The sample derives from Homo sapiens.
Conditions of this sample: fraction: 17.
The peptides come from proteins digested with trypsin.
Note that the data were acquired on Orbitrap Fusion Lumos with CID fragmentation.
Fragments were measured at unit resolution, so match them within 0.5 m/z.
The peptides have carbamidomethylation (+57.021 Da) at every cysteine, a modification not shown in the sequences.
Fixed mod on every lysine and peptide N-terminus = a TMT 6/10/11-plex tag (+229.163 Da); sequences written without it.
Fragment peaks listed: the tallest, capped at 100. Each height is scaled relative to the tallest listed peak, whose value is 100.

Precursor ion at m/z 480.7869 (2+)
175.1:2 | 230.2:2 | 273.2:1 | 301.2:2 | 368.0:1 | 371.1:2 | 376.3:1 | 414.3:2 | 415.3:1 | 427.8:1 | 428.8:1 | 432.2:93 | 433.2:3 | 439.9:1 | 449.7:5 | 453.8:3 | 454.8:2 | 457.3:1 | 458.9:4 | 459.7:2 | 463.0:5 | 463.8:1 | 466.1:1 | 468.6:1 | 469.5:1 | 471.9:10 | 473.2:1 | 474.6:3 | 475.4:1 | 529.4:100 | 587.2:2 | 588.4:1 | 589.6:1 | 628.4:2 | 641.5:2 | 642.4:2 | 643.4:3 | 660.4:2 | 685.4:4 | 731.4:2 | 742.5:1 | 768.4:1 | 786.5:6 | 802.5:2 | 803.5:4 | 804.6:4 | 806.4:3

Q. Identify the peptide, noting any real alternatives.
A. {"AIDVGTR": "99%"}

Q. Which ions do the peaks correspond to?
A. y4 (432.2); y4+i (433.2); parent-H2O^2 (471.9); b3 (529.4); b4 (628.4); y6-NH3 (643.4); b5 (685.4); b6 (786.5)

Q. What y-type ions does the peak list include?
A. y4.

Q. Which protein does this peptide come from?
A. Isoform 3 of Endothelial differentiation-related factor 1 (EDF1, O60869-3), residues 127 to 133.

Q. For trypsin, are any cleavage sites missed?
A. Missed sites: 0.